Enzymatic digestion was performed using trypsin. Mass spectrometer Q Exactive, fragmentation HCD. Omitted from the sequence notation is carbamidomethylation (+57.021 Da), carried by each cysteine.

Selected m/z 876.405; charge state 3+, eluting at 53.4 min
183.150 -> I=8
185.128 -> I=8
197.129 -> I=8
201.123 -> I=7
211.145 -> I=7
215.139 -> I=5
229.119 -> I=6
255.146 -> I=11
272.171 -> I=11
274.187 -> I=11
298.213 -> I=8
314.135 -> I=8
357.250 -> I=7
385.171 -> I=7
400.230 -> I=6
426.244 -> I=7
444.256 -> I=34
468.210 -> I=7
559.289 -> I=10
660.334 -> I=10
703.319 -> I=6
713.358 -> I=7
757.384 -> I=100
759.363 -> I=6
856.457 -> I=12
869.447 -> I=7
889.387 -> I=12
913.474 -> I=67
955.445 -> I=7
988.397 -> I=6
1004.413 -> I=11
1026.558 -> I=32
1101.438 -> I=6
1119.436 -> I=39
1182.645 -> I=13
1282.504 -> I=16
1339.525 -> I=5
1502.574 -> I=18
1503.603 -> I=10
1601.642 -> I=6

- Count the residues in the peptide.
  The peptide is 25 residues long.

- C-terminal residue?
  R (arginine).

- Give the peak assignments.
  757.38 [y7+] | 913.47 [y9+] | 1119.44 [b11+] | 444.26 [y4+] | 1026.56 [y10+] | 1502.57 [b14+] | 1282.50 [b12+] | 1182.65 [y12+] | 889.39 [b9+] | 856.46 [y8+] | 272.17 [y2+] | 1004.41 [b10+] | 255.15 [y2-NH3+] | 559.29 [y5+] | 660.33 [y6+] | 197.13 [internal VP] | 314.14 [internal PTD] | 385.17 [internal PTDA] | 426.24 [y4-H2O+] | 1101.44 [b11-H2O+] | 1601.64 [b15+] | 703.32 [b7+]

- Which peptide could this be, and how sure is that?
  1. MSGRDGVADDDYYGVLGVPTDATPR: very strong

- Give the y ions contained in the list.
  y2, y4, y5, y6, y7, y8, y9, y10 and y12.

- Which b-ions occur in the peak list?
  b7, b9, b10, b11, b12, b14 and b15.

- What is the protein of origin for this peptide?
  J domain-containing protein (LMXM_26_1200, E9AY99), residues 272 to 296.